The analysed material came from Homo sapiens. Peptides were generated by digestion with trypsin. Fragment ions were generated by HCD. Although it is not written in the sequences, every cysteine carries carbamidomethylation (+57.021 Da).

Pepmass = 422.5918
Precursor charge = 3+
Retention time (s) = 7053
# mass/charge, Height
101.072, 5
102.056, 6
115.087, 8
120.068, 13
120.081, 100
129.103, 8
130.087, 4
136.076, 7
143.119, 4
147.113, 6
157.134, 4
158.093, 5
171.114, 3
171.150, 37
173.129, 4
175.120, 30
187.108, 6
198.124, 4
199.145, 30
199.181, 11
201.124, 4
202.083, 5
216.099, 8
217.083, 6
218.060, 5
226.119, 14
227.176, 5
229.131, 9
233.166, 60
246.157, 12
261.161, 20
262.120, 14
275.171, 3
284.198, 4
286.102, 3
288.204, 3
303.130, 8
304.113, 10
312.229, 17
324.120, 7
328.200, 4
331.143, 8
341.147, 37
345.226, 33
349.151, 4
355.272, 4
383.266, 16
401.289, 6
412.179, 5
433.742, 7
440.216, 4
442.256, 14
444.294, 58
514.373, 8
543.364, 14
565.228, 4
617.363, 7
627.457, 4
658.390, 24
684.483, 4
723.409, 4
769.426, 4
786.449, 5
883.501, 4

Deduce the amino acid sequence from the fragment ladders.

Neutral precursor mass: 1264.754 Da, from m/z 422.5918 at charge 3+.

With water plus a proton (19.018) as the starting point, the y ladder from the C-terminus reads:
y1 175.120: +156.102 = R
y2 246.157: +71.037 = A
y3 345.226: +99.069 = V
y4 444.294: +99.068 = V
y5 543.364: +99.070 = V
y6 658.390: +115.026 = D
y7 786.449: +128.059 = Q
y8 883.501: +97.052 = P
MH+ exceeds the last y ion by 382.26, corresponding to unidentified residues

b-ion series, N-terminus onward, starting at 1.007 (a proton):
b2 199.145: +198.138 = tentatively V + V
b3 312.229: +113.084 = L/I
b4 383.266: +71.037 = A
b? 723.409: +340.143 = unidentified residues

Result: [198.138]LAPQDVVVAR, incomplete where a mass is shown. Each L may be isoleucine.

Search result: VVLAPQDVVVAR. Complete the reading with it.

198.138 Da is VV, whose residues add up to 198.137.
Peptide mass: 1264.750 Da (calculated).

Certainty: very strong, 99%
Annotation:
* 101.072 = imm Q
* 143.119 = int(VA-CO)
* 158.093 = y1-NH3
* 171.114 = int(VA)
* 171.150 = a2
* 175.120 = y1
* 198.124 = int(PQ-CO)
* 199.145 = b2
* 226.119 = int(PQ)
* 229.131 = y2-NH3
* 246.157 = y2
* 284.198 = int(VLA)
* 312.229 = b3
* 328.200 = y3-NH3
* 341.147 = int(PQD)
* 345.226 = y3
* 355.272 = a4
* 383.266 = b4
* 433.742 = y8-NH3^2+
* 440.216 = int(PQDV)
* 442.256 = y8^2+
* 444.294 = y4
* 543.364 = y5
* 658.390 = y6
* 723.409 = b7
* 769.426 = y7-NH3
* 786.449 = y7
* 883.501 = y8